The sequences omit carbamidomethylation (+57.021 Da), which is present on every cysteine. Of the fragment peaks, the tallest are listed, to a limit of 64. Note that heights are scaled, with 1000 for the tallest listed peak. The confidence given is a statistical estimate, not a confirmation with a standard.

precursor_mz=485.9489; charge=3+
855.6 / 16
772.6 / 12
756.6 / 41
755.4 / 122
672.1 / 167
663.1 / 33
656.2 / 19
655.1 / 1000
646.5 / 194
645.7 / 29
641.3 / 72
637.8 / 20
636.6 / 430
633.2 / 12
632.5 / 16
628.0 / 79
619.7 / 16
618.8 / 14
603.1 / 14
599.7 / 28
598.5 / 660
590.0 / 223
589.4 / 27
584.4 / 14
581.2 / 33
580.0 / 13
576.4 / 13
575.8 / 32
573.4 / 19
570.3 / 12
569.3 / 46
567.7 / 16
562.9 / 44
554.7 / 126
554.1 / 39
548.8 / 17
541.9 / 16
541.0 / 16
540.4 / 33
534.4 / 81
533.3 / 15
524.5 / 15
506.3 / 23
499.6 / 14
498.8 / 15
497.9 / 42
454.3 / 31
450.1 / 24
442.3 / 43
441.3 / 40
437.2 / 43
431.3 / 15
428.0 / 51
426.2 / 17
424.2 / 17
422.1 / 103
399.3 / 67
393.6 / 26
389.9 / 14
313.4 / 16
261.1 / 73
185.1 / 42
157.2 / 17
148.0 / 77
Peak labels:
| m/z | ion |
|---|---|
| 148.0 | y1 |
| 185.1 | b2 |
| 261.1 | y2 |
| 454.3 | b4 |
| 534.4 | b9++ |
| 569.3 | b5 |
| 570.3 | b5 isotope |
| 598.5 | b10++ |
| 636.6 | y10++ |
| 655.1 | b11++ |
| 672.1 | y11++ |
| 755.4 | b6 |
| 756.6 | b6 isotope |
Top hit: LAIRDWKIAQLE (prob. 0.99)
Chemical formula: C67H110N18O18; Calculated mass: 1454.8245 Da; Mass error: +0.2 ppm; Intensity explained: 60%; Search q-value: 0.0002; Source protein: Coronin-like protein crn1 (crn1, O13923); Residues: 575-586; Measured neutral mass: 1454.825 Da; Order not fixed by the main ion series: I3-R4, K7-A9

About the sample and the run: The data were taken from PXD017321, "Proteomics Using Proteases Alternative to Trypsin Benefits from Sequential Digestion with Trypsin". The sample comes from Schizosaccharomyces pombe OY26. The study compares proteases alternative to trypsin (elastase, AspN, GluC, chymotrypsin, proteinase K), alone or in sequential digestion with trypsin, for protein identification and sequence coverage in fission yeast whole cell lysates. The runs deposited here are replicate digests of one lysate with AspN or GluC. Sample details: strain: oy26; material: whole cell lysate; extract: in-gel digest with GluC. The proteins had been digested by Glu-C. Acquisition: CID on LTQ Orbitrap Elite. MS2 resolution: low (0.5 m/z tolerance).